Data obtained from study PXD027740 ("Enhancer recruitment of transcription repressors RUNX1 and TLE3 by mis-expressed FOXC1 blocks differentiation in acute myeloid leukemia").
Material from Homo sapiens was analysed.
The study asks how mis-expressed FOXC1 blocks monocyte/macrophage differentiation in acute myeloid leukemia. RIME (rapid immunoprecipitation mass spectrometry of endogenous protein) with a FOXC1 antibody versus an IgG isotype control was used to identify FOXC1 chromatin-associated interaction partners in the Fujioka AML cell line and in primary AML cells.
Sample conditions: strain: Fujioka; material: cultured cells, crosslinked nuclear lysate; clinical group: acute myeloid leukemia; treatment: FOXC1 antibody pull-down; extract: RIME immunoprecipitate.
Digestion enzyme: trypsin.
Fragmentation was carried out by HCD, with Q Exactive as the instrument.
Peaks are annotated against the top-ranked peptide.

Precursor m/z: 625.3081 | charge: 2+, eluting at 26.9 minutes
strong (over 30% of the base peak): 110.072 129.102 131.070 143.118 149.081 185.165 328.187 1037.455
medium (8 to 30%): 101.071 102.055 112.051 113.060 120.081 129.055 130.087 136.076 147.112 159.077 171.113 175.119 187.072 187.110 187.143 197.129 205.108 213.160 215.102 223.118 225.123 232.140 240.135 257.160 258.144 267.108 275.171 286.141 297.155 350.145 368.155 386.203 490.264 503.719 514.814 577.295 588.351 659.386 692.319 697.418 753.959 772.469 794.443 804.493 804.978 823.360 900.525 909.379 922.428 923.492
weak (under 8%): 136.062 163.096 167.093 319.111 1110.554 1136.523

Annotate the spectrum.
101.07 [Q immonium], 129.10 [y1-H2O], 130.09 [y1-NH3], 147.11 [y1], 185.17 [a2], 213.16 [b2], 257.16 [y2-H2O], 258.14 [y2-NH3], 275.17 [y2], 328.19 [b3], 386.20 [y3-NH3], 490.26 [y4], 577.30 [y5], 692.32 [y6], 823.36 [y7], 922.43 [y8], 1037.46 [y9], 1136.52 [y10]

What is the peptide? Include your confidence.
#1 IVDVMDSSQQK | 99%

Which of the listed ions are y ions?
y1, y2, y4, y5, y6, y7, y8, y9 and y10.

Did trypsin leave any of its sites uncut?
None.